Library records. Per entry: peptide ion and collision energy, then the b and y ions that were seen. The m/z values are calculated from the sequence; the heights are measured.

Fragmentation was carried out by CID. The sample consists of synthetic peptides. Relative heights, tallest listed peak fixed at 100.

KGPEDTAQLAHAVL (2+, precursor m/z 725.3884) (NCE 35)
439.266 (3) y4,
510.303 (3) y5,
527.246 (3) b5,
574.788 (43) b11++,
610.307 (91) b12++,
623.388 (3) y6,
628.294 (1) b6,
632.830 (1) y12++,
659.841 (100) b13++,
661.341 (4) y13++,
699.331 (2) b7,
827.389 (2) b8,
923.531 (3) y9,
940.473 (4) b9,
1011.511 (20) b10,
1038.558 (1) y10,
1148.569 (1) b11,
1321.675 (2) y13

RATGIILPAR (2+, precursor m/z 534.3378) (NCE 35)
175.119 (31) y1,
228.146 (2) b2,
246.156 (2) y2,
329.193 (1) b3,
343.209 (16) y3,
363.237 (1) b7++,
386.215 (3) b4,
411.763 (3) b8++,
447.282 (2) b9++,
456.293 (11) y4,
499.299 (10) b5,
569.377 (17) y5,
612.383 (32) b6,
682.461 (6) y6,
725.467 (100) b7,
739.482 (14) y7,
822.520 (6) b8,
840.530 (30) y8,
893.557 (55) b9,
911.567 (42) y9

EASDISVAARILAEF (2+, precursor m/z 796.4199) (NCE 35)
295.129 (5) y2,
366.166 (15) y3,
403.146 (2) b4,
479.250 (7) y4,
500.757 (5) b10++,
516.230 (4) b5,
557.299 (2) b11++,
592.334 (11) y5,
595.351 (4) y11++,
603.262 (5) b6,
613.841 (18) b12++,
649.359 (18) b13++,
696.380 (5) y13++,
702.330 (7) b7,
713.880 (79) b14++,
731.899 (3) y14++,
748.435 (26) y6,
773.368 (18) b8,
819.472 (11) y7,
844.405 (8) b9,
890.509 (32) y8,
989.578 (6) y9,
1000.506 (19) b10,
1076.610 (21) y10,
1113.590 (22) b11,
1189.694 (2) y11,
1226.674 (100) b12,
1297.711 (35) b13,
1304.721 (1) y12,
1426.754 (2) b14

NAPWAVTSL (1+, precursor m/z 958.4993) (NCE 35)
469.219 (4) b4,
490.287 (2) y5,
540.257 (14) b5,
639.325 (63) b6,
740.373 (35) b7,
773.419 (100) y7,
827.405 (43) b8,
844.456 (6) y8

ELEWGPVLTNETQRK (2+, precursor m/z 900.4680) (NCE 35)
303.214 (8) y2,
372.177 (8) b3,
431.272 (4) y3,
532.320 (19) y4,
558.256 (8) b4,
593.333 (27) y10++,
615.277 (12) b5,
621.844 (50) y11++,
661.363 (12) y5,
714.883 (100) y12++,
775.406 (31) y6,
779.405 (31) y13++,
811.398 (8) b7,
827.415 (8) b14++,
835.947 (35) y14++,
876.453 (81) y7,
989.537 (62) y8,
1025.530 (8) b9,
1088.606 (8) y9,
1185.659 (85) y10,
1242.680 (92) y11,
1428.759 (12) y12,
1653.823 (8) b14

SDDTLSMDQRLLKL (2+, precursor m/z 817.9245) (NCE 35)
260.197 (13) y2,
318.093 (4) b3,
373.281 (6) y3,
419.141 (10) b4,
443.279 (2) y7++,
486.365 (6) y4,
508.800 (2) y8++,
532.225 (13) b5,
552.316 (10) y9++,
575.246 (8) b10++,
608.858 (9) y10++,
619.257 (12) b6,
631.788 (8) b11++,
642.466 (14) y5,
659.382 (62) y11++,
688.330 (7) b12++,
716.895 (43) y12++,
750.297 (5) b7,
752.377 (24) b13++,
770.525 (100) y6,
774.409 (10) y13++,
865.324 (20) b8,
885.552 (34) y7,
993.383 (2) b9,
1016.592 (20) y8,
1103.624 (52) y9,
1149.484 (14) b10,
1216.708 (7) y10,
1262.568 (23) b11,
1375.652 (81) b12

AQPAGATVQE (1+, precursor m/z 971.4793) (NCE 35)
476.235 (1) y4,
496.251 (4) b6,
547.272 (1) y5,
597.299 (6) b7,
604.294 (4) y6,
696.367 (35) b8,
772.384 (100) y8,
824.426 (23) b9

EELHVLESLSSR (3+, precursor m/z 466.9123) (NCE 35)
175.119 (2) y1,
231.637 (5) y4++,
262.151 (10) y2,
275.153 (10) y5++,
339.674 (5) y6++,
349.183 (100) y3,
361.198 (2) b6++,
396.217 (2) y7++,
425.719 (5) b7++,
445.751 (2) y8++,
462.267 (8) y4,
509.235 (5) b4,
514.280 (2) y9++,
525.777 (8) b9++,
549.299 (31) y5,
570.822 (6) y10++,
678.342 (13) y6

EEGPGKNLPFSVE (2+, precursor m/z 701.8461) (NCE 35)
247.129 (4) y2,
413.167 (7) b4,
481.229 (4) y4,
544.293 (50) y10++,
572.803 (100) y11++,
578.282 (64) y5,
598.283 (7) b6,
628.320 (21) b12++,
637.325 (11) y12++,
691.366 (7) y6,
805.409 (7) y7,
825.410 (39) b8,
933.504 (14) y8,
990.525 (7) y9,
1069.531 (7) b10,
1087.578 (14) y10,
1144.600 (18) y11,
1156.563 (7) b11,
1255.632 (7) b12